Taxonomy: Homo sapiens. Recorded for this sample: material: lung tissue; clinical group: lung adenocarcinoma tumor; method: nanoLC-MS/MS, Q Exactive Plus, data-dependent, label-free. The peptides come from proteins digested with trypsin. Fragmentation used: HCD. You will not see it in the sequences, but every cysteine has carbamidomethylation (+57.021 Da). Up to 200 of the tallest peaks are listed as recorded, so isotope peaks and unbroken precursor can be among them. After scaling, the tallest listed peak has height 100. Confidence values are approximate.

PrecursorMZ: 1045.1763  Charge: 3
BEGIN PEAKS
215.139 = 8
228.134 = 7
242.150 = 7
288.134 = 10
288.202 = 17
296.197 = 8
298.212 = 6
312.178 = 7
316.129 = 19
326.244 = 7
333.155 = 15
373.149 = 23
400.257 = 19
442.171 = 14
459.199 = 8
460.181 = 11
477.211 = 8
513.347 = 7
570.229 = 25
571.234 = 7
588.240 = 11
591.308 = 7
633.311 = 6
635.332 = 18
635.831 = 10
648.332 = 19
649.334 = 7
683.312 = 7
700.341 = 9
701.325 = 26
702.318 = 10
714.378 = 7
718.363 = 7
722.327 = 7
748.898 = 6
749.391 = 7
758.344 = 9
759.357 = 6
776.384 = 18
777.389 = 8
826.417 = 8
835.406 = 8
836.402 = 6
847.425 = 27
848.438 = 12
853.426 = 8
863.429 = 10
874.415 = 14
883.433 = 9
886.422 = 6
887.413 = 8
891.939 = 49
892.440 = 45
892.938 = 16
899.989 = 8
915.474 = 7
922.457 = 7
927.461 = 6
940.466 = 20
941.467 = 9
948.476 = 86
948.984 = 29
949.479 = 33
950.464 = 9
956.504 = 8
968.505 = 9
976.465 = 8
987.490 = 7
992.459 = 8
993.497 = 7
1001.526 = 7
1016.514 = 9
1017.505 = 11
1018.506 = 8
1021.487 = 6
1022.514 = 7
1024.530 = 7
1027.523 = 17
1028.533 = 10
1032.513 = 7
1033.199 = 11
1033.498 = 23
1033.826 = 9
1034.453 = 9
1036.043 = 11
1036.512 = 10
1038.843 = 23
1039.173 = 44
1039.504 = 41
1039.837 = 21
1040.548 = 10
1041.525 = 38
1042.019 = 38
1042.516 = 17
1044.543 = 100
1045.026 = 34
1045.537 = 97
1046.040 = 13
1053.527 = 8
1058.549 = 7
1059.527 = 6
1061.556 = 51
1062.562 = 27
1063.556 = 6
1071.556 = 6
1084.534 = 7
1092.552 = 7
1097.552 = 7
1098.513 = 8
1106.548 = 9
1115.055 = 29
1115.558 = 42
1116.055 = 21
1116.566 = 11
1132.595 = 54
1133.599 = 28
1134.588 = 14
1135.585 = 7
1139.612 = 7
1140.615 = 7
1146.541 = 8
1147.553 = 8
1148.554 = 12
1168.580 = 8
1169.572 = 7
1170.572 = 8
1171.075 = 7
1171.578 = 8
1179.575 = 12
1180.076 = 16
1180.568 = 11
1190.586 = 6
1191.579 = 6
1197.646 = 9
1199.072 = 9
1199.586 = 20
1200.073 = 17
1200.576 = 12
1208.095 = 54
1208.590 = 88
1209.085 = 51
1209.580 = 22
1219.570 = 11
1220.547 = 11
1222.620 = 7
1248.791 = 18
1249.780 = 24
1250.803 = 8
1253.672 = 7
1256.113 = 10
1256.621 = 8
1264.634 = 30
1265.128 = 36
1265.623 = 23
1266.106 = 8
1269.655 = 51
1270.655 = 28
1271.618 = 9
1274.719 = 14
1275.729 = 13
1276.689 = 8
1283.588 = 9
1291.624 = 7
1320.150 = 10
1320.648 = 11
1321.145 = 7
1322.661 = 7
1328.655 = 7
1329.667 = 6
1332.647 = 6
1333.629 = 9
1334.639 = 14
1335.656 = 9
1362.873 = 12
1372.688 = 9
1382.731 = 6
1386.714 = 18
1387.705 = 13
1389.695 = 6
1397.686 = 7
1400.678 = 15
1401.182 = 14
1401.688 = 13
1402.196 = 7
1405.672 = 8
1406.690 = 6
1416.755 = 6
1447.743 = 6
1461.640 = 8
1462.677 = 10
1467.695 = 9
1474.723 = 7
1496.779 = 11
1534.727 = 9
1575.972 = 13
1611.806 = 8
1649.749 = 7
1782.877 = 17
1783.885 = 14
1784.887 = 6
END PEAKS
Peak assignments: 288.20: y2, 591.31: y5, 648.33: y6, 776.38: y7, 847.43: y8, 948.48: y9, 1061.56: y10, 1132.60: y11, 1269.66: y12, 635.33: y12^2, 1382.73: y13, 1496.78: y14, 748.90: y14^2, 1611.81: y15, 863.43: y16^2, 1782.88: y17, 891.94: y17^2, 1041.53: y19^2, 1115.06: y20^2, 1179.58: y21^2, 1208.10: y22^2, 1264.63: y23^2, 1328.66: y24^2, 1400.68: y26^2, 333.16: b3, 477.21: b5, 1271.62: b24^2, 759.36: y7-17, 883.43: y17-17^2, 1032.51: y19-18^2, 1106.55: y20-17^2, 1199.07: y22-18^2, 1199.59: y22-17^2, 1256.11: y23-17^2, 1320.15: y24-17^2, 316.13: b3-17, 373.15: b4-17, 459.20: b5-18, 460.18: b5-17, 588.24: b6-17, 700.34: b7-18, 701.33: b7-17, 758.34: b8-17, 1034.45: b10-17, 1220.55: b11-17, 1332.65: b12-18, 1333.63: b12-17, 992.46: b18-17^2, 1038.84: precursor-18^3, 215.14: LT internal, 228.13: NI internal, 242.15: QL internal, 635.83: y12^2 M+1, 649.33: y6 M+1, 777.39: y7 M+1, 892.44: y17^2 M+1, 892.94: y17^2 M+2, 949.48: y9 M+1, 1039.17: precursor-18^3 M+1, 1039.50: precursor-18^3 M+2, 1039.84: precursor-18^3 M+3, 1042.02: y19^2 M+1, 1042.52: y19^2 M+2, 1062.56: y10 M+1, 1063.56: y10 M+2, 1115.56: y20^2 M+1, 1116.06: y20^2 M+2, 1116.57: y20^2 M+3, 1133.60: y11 M+1, 1180.08: y21^2 M+1, 1180.57: y21^2 M+2, 1208.59: y22^2 M+1, 1209.09: y22^2 M+2, 1209.58: y22^2 M+3, 1256.62: y23-17^2 M+1, 1265.13: y23^2 M+1, 1265.62: y23^2 M+2, 1270.66: y12 M+1, 1320.65: y24-17^2 M+1, 1321.15: y24-17^2 M+2, 1334.64: b12-17 M+1, 1401.18: y26^2 M+1, 1401.69: y26^2 M+2, 1402.20: y26^2 M+3, 1783.89: y17 M+1, 1784.89: y17 M+2
Call: QGFGSQLGEFWLGNDNIHALTAQGSSELR picked at isotope +1, probability 90%
Mods: none
Calculated mass: 3131.5061 Da
Share of listed intensity explained: 58%
Backbone bonds with an ion: 21 of 28
Protein match: Ficolin-1 (FCN1, O00602)
Protein's organism: Homo sapiens
Precursor neutral mass: 3132.507 Da (M+1 peak)